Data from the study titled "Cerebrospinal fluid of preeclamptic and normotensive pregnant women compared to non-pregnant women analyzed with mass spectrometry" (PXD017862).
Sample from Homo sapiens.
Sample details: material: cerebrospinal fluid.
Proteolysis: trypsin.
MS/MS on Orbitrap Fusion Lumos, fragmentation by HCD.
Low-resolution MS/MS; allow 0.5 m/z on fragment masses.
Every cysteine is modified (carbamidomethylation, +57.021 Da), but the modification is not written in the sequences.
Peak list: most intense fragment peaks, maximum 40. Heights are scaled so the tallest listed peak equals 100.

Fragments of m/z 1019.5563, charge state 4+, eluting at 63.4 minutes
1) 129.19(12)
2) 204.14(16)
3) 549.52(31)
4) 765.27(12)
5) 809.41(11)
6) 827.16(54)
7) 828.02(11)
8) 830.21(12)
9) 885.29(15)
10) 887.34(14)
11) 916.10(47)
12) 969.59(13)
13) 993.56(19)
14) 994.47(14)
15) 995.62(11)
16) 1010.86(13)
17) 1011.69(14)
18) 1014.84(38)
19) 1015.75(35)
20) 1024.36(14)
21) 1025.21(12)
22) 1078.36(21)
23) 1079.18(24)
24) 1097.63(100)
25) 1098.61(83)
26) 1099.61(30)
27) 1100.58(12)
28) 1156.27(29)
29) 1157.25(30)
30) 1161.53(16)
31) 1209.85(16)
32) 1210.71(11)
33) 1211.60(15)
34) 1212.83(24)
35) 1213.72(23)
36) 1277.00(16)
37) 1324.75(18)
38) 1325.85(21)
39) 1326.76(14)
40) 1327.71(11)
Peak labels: 129.19 y(1)-H2O; 549.52 y(9)++; 887.34 y(7); 993.56 b(28)+++; 1024.36 y(18)++; 1079.18 y(19)-H2O++; 1097.63 y(9); 1098.61 y(9) isotope; 1156.27 b(22)++; 1212.83 b(23)++; 1277.00 b(24)++; 1324.75 y(11)
Best hit: VTGWGNLKETWTANVGKGQPSVLQVVNLPIVERPVCK isolated at M+1
Probability: 0.80
Could also be: none of these (prob. 0.20)